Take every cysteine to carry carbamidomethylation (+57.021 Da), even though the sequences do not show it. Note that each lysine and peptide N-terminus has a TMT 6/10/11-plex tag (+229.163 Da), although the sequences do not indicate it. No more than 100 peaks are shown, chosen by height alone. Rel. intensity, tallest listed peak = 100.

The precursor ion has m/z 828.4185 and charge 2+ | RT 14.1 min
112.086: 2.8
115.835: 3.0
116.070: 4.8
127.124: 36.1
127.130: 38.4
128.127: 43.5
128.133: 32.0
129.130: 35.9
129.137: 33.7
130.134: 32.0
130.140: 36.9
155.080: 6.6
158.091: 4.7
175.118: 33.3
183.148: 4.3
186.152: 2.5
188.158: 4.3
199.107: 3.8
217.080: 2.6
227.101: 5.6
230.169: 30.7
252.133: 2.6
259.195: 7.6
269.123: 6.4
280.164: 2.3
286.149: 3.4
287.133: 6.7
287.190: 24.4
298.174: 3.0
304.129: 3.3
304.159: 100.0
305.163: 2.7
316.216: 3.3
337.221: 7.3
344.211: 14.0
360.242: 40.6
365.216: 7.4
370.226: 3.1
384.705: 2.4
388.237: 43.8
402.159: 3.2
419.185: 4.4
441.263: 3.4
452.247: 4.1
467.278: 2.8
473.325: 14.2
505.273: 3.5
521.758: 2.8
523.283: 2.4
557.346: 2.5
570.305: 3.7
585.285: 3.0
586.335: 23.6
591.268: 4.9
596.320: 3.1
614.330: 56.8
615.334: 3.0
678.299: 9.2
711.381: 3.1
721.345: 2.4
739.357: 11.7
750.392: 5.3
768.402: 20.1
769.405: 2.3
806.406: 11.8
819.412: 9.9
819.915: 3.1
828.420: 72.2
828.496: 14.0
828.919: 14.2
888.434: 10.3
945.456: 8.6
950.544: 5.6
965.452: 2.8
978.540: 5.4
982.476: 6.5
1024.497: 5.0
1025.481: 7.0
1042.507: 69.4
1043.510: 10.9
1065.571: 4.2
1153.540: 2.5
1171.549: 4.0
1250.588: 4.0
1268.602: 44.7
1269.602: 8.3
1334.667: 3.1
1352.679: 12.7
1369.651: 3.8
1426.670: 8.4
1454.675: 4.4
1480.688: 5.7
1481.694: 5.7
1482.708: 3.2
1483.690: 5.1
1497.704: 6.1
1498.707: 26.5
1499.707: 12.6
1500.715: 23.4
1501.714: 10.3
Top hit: GTPEPGPLSATDER
Confidence: 0.99
Modified residues: only the fixed ones
Molecular formula: C67[13C]4H115N18[15N]O26
Calculated mass: 1654.8365 Da
Mass error: -8.5 ppm
Matched intensity: 82%
Measured neutral mass: 1654.822 Da
Residues whose order the peaks leave open: P7-L8, A10-T11
Fragment matches: {"175.12": "y1", "304.16": "y2", "419.19": "y3", "591.27": "y5", "678.30": "y6", "888.43": "y8", "945.46": "y9", "1042.51": "y10", "521.76": "y10++", "1171.55": "y11", "1268.60": "y12", "1369.65": "y13", "287.19": "b1", "388.24": "b2", "614.33": "b4", "711.38": "b5", "768.40": "b6", "978.54": "b8", "1065.57": "b9", "1352.68": "b12", "158.09": "y1-NH3", "286.15": "y2-H2O", "287.13": "y2-NH3", "402.16": "y3-NH3", "1024.50": "y10-H2O", "1025.48": "y10-NH3", "1153.54": "y11-H2O", "1250.59": "y12-H2O", "370.23": "b2-H2O", "467.28": "b3-H2O", "596.32": "b4-H2O", "750.39": "b6-H2O", "1334.67": "b12-H2O", "259.20": "a1", "360.24": "a2", "586.34": "a4", "950.54": "a8", "819.41": "precursor-H2O++", "828.42": "precursor++", "155.08": "PG internal", "199.11": "TP internal", "217.08": "TD internal", "227.10": "PE internal", "252.13": "PGP internal", "280.16": "PLS-H2O internal", "298.17": "PLS internal", "365.22": "PGPL internal", "452.25": "PGPLS internal", "523.28": "PGPLSA internal", "585.29": "PLSATD internal", "112.09": "imm R-NH3", "230.17": "whole tag", "127.12": "tag reporter", "127.13": "tag reporter", "128.13": "tag reporter", "128.13": "tag reporter", "129.13": "tag reporter", "129.14": "tag reporter", "130.13": "tag reporter", "130.14": "tag reporter", "305.16": "y2 iso1", "615.33": "b4 iso1", "769.41": "b6 iso1", "819.92": "precursor-H2O++ iso1", "828.92": "precursor++ iso1", "1043.51": "y10 iso1", "1269.60": "y12 iso1"}

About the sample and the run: Enzymatic digestion was performed using trypsin. Fragmentation was done with HCD.